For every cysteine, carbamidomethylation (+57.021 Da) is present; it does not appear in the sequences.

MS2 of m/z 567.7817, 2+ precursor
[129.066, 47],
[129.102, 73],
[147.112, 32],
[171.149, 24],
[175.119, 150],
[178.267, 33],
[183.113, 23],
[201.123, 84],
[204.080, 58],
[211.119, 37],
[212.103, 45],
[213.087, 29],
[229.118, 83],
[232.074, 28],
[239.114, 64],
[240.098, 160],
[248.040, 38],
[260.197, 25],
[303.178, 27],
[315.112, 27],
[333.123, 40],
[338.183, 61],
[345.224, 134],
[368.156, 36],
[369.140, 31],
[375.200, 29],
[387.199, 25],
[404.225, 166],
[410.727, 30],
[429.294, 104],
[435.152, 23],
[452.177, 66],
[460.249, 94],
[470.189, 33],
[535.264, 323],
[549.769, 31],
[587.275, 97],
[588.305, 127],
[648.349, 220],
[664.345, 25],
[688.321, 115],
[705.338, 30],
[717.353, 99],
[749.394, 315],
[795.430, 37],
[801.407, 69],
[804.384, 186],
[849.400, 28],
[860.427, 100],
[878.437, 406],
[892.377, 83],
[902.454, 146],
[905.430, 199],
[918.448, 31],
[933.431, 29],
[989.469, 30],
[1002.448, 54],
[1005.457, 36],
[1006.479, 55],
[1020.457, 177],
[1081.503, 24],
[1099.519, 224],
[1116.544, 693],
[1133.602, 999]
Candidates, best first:
  QQETLMTQR, probability 0.99
Chemical formula: C45H79N15O17S; Precursor mass error: -0.9 ppm; Bonds covered: 7 of 8; Source protein: Uncharacterized protein (g.31530, A0A1B6GWY4); Residues: 240-248; Precursor neutral mass: 1133.549 Da; Residues whose order the peaks leave open: none
Assignments: 878.44 y7, 535.26 y4, 749.39 y6, 648.35 y5, 404.23 y3, 240.10 b2-NH3, 175.12 y1, 860.43 y7-H2O, 239.11 b2-H2O, 368.16 b3-H2O, 470.19 b4-NH3, 369.14 b3-NH3, 989.47 y8-NH3, 375.20 y6++, 303.18 y2, 387.20 y3-NH3

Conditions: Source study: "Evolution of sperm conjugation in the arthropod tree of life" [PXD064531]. For digestion, trypsin was used. Measured on Orbitrap Fusion Lumos.